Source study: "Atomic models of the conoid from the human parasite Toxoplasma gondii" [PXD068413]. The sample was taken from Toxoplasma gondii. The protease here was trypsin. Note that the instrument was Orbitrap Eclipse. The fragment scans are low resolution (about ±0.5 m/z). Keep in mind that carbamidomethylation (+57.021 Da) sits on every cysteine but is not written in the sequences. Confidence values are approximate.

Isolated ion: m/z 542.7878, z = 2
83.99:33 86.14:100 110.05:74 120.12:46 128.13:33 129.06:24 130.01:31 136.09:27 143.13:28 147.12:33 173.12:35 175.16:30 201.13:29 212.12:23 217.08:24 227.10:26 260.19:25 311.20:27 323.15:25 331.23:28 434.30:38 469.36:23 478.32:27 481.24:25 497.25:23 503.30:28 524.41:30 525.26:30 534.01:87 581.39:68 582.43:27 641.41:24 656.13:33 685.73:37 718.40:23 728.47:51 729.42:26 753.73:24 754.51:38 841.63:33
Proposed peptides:
1) QDISYFALK, probability 0.99
Formula: C51H77N11O15 | Monoisotopic mass: 1083.5601 Da | Explained intensity: 41% | Bond coverage: 7 of 8 | From protein: Mitochondrial carrier superfamily protein (TGME49_293350, A0A125YWM7) | Location: 482-490 | Taxon: Toxoplasma gondii | Stretches of unproven order: Q1-D2
Fragment ions:
86.14	L/I immonium
120.12	F immonium
136.09	Y immonium
147.12	y1
227.10	b2-NH3
260.19	y2
331.23	y3
478.32	y4
534.01	precursor-H2O²⁺
641.41	y5
728.47	y6
729.42	y6 13C
754.51	b6
841.63	y7